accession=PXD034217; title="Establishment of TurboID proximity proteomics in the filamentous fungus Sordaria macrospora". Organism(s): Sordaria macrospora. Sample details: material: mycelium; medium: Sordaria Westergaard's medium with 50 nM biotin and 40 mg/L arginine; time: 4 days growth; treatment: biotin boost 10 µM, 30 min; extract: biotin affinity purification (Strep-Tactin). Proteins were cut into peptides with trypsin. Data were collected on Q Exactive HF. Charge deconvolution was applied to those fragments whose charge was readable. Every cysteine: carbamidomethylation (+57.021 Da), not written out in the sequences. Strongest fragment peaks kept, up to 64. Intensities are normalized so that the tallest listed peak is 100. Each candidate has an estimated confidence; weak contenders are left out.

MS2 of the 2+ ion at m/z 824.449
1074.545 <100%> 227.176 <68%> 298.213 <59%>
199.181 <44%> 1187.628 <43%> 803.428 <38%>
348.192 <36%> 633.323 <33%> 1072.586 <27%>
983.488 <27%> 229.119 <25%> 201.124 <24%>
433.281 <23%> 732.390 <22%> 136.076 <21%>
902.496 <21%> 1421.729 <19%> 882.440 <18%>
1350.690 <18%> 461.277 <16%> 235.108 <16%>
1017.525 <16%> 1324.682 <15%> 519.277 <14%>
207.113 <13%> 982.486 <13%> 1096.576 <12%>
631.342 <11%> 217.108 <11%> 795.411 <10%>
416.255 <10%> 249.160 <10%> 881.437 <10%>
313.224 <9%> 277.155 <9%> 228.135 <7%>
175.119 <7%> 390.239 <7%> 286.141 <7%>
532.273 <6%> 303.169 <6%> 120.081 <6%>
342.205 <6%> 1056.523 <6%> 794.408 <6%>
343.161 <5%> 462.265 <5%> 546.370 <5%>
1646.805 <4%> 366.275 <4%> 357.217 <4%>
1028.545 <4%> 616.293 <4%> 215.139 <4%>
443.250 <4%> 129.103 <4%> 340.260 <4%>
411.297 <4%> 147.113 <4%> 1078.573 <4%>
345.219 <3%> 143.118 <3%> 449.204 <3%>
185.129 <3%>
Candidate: LLAYLGDVAVNGSS(+27.99)IK
Est. probability: 0.55
Alternative assignments: LLAYLGDVAVNGS(+27.99)SIK (confidence 0.35)
Species: Sordaria macrospora
Assigned peaks, taking the likeliest candidate: y1-H2O 129.10, imm(Y) 136.08, y1 147.11, int. LA 185.13, a2 199.18, int. S(+27.99)I-CO 201.12, int. AY-CO 207.11, b2 227.18, int. S(+27.99)I 229.12, int. AY 235.11, int. YL-CO 249.16, int. YL 277.16, int. LGD 286.14, b3 298.21, int. GDVA 343.16, int. LAY 348.19, y3-H2O 357.22, a4 433.28, int. YLGD 449.20, b4 461.28, y5 519.28, y6-NH3 616.29, y6 633.32, y7 732.39, y8 803.43, y9 902.50, y10 1017.53, y11 1074.55, y12 1187.63, y13 1350.69, y14 1421.73